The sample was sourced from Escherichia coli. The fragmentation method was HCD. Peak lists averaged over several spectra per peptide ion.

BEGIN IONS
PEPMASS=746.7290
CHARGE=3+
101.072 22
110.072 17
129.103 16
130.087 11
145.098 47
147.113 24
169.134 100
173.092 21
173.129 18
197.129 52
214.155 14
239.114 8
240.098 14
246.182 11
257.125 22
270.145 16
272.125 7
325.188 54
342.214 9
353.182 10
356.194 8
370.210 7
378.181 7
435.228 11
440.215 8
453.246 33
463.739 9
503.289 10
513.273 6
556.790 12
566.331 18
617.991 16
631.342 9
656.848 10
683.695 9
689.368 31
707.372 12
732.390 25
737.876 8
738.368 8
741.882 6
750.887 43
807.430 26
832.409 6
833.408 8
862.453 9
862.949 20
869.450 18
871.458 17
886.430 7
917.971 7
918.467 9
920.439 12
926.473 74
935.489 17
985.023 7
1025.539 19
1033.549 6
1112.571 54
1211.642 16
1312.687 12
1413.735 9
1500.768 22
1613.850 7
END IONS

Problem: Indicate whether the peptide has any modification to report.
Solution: No.

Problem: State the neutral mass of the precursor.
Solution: The neutral mass is 2237.165 Da, from (m/z − 1.00728) × 3.

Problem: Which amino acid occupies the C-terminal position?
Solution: That is lysine (K).

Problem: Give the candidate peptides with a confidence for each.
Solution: TAPVQQISTTVSVGHTQEQVK
Match probability: 99%

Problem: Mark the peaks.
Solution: 169.13 [internal PV-CO], 325.19 [internal PVQ], 1112.57 [y10], 197.13 [internal PV], 145.10 [a2], 750.89 [y14²⁺], 453.25 [internal PVQQ], 689.37 [y19³⁺], 807.43 [y15²⁺], 732.39 [y6], 147.11 [y1], 101.07 [immonium Q], 1500.77 [y14], 257.13 [internal QQ], 173.09 [b2], 862.95 [y16-NH3²⁺], 1025.54 [y9], 869.45 [y7], 566.33 [internal PVQQI], 871.46 [y16²⁺], 935.49 [y17²⁺], 110.07 [immonium H], 270.15 [b3], 129.10 [y1-H2O], 1211.64 [y11], 556.79 [y10²⁺], 707.37 [y13²⁺], 130.09 [y1-NH3], 435.23 [y7²⁺], 246.18 [y2], 656.85 [y12²⁺], 631.34 [y5], 463.74 [y8²⁺], 1413.74 [y13], 862.45 [y16-H2O²⁺], 239.11 [internal HT], 356.19 [internal VQQ], 370.21 [internal QQI], 1613.85 [y15], 985.02 [y18²⁺], 1033.55 [y19²⁺], 513.27 [y9²⁺], 741.88 [y14-H2O²⁺]